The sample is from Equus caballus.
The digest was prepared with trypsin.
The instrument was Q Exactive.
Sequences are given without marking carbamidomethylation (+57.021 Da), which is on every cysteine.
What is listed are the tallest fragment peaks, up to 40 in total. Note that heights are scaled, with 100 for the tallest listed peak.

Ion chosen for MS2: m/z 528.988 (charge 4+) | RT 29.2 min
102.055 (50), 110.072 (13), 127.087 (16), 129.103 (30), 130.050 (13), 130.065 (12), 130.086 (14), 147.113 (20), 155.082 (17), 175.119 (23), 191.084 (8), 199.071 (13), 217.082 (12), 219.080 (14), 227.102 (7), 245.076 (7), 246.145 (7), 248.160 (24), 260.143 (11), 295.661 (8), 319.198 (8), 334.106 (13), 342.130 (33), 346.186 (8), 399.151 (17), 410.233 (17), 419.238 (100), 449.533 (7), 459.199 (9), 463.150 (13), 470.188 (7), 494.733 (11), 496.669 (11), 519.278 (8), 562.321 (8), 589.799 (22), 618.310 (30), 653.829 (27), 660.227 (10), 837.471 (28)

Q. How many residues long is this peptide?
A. Residue count: 21.

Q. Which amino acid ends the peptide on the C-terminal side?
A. Lysine, symbol K.

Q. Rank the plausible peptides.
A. M(ox)ADEAGSEAGPEDPRGAHATK (prob. 0.99)

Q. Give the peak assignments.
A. [(419.238, "y8++"), (102.055, "immonium E"), (342.130, "internal-PED"), (129.103, "y1-H2O"), (618.310, "y12++"), (837.471, "y8"), (653.829, "y13++"), (248.160, "y2"), (589.799, "y11++"), (147.113, "y1"), (399.151, "b4-CH4SO"), (155.082, "b2-CH4SO"), (410.233, "y8-H2O++"), (219.080, "b2"), (130.086, "y1-NH3"), (199.071, "internal-SE-H2O"), (463.150, "b4"), (334.106, "b3"), (110.072, "immonium H"), (217.082, "internal-SE"), (660.227, "b7-H2O"), (319.198, "y3"), (519.278, "internal-PRGAH"), (191.084, "a2"), (227.102, "internal-PE"), (470.188, "b5-CH4SO"), (245.076, "internal-DE")]

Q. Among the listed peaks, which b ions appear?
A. b2, b3 and b4.

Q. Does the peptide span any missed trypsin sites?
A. The missed-cleavage count is 1, with no cut after R15.